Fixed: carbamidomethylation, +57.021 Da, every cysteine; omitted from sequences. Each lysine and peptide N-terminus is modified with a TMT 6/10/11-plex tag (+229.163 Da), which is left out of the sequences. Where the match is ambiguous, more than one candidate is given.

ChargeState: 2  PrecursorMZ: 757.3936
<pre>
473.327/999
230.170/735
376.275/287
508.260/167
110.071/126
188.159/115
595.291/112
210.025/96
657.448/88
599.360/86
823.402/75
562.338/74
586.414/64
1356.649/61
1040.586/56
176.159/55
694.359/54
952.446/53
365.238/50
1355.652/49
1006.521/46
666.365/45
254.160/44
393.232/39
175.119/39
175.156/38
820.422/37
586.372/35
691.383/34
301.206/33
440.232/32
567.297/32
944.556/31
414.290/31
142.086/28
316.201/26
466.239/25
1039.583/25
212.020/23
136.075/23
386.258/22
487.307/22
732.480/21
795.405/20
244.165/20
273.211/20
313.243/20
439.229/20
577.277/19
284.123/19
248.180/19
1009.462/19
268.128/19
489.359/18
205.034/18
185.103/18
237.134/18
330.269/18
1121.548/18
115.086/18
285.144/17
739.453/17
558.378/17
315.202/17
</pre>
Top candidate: YDSVEEGEK
Reliability: almost certain, 99%
Lower-ranked matches: none
Modified residues: only the fixed ones
Calculated mass: 1512.7713 Da
Intensity explained: 43%
Backbone bonds with an ion: 8 of 8
Protein: Peroxisomal multifunctional enzyme type 2 (HSD17B4, P51659)
Location: 73-81
Species: Homo sapiens
Observed mass: 1512.773 Da
Stretches of unproven order: none
Ion assignments:
m/z 136.075: Y immonium
m/z 230.170: tag ion
m/z 365.238: a1
m/z 376.275: y1
m/z 393.232: b1
m/z 487.307: y2-H2O
m/z 508.260: b2
m/z 562.338: y3
m/z 567.297: a3
m/z 577.277: b3-H2O
m/z 595.291: b3
m/z 666.365: a4
m/z 691.383: y4
m/z 694.359: b4
m/z 795.405: a5
m/z 820.422: y5
m/z 823.402: b5
m/z 952.446: b6
m/z 1006.521: y7
m/z 1009.462: b7
m/z 1121.548: y8

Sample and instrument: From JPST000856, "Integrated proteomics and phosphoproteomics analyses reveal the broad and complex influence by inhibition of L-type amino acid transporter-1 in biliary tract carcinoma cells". Sample origin: Homo sapiens. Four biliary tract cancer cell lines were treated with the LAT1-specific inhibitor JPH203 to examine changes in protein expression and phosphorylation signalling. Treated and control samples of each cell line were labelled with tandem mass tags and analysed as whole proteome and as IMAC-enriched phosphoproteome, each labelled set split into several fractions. Enzyme used for proteolysis: trypsin. Acquisition was done on Q Exactive.